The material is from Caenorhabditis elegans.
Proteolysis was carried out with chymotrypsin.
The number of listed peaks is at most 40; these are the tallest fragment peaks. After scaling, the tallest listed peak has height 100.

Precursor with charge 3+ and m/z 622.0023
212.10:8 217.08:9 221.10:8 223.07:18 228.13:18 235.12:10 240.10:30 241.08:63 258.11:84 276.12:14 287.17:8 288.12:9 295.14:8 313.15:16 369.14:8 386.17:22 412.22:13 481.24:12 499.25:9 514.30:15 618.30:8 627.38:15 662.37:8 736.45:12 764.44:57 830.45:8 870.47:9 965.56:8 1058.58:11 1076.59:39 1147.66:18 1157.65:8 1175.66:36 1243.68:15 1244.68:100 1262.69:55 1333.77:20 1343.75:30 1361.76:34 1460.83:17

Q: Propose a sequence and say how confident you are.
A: TGKQVIHPSQVSVVQEQ - 0.99

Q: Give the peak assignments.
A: 228.13 -> int QV; 235.12 -> int HP; 258.11 -> y2-H2O; 276.12 -> y2; 287.17 -> b3; 295.14 -> int PSQ-H2O; 313.15 -> int PSQ; 386.17 -> y3-H2O; 412.22 -> int PSQV; 499.25 -> int PSQVS; 514.30 -> b5; 627.38 -> b6; 736.45 -> a7; 764.44 -> b7; 1058.58 -> b10-H2O; 1076.59 -> b10; 1147.66 -> a11; 1157.65 -> b11-H2O; 1175.66 -> b11; 1244.68 -> b12-H2O; 1262.69 -> b12; 1333.77 -> a13; 1343.75 -> b13-H2O; 1361.76 -> b13; 1460.83 -> b14

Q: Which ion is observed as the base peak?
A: m/z 1244.68 is b12-H2O: the first 12 residues (TGKQVIHPSQVS), charge 1+ after loss of water.

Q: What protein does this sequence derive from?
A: Citramalyl-CoA lyase, mitochondrial (C01G10.7, Q93167), residues 252 to 268.